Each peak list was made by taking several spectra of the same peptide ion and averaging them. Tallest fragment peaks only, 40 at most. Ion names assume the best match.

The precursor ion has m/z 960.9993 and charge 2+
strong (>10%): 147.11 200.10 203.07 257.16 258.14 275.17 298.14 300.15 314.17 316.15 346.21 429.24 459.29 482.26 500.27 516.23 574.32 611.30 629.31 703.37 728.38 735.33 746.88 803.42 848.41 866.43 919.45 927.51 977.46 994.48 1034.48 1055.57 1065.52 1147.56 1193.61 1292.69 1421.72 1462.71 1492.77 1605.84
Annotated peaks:
* 147.11 = y1 +K
* 275.17 = y2 +Q
* 346.21 = y3 +A
* 459.29 = y4 +I
* 574.32 = y5 +D
* 703.37 = y6 +E
* 866.43 = y7 +Y
* 994.48 = y8 +Q
* 1065.52 = y9 +A
* 1193.61 = y10 +K
* 1292.69 = y11 +V
* 1421.72 = y12 +E
* 1492.77 = y13 +A
* 746.88 = y13++
* 1605.84 = y14 +I
* 803.42 = y14++
* 203.07 = b2 +DS
* 316.15 = b3 +I
* 429.24 = b4 +I
* 500.27 = b5 +A
* 629.31 = b6 +E
* 728.38 = b7 +V
* 927.51 = b9 +KA
* 1055.57 = b10 +Q
* 1462.71 = b13 +YED
* 257.16 = y2-H2O
* 258.14 = y2-NH3
* 848.41 = y7-H2O
* 977.46 = y8-NH3
* 298.14 = b3-H2O
* 482.26 = b5-H2O
* 611.30 = b6-H2O
* 200.10 = int. AQ
* 300.15 = int. AEV
* 314.17 = int. IAE
Rank 1: DSIIAEVKAQYEDIAQK
Estimated confidence: very strong, 99%
Close rivals: -
Modifications: none
Theoretical neutral mass: 1919.9840 Da
Share of listed intensity explained: 93%
Backbone bonds with an ion: 15 of 16
Organism: Homo sapiens
Residues whose order the peaks leave open: D1-S2

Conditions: Species sampled: Homo sapiens. The fragmentation method was HCD.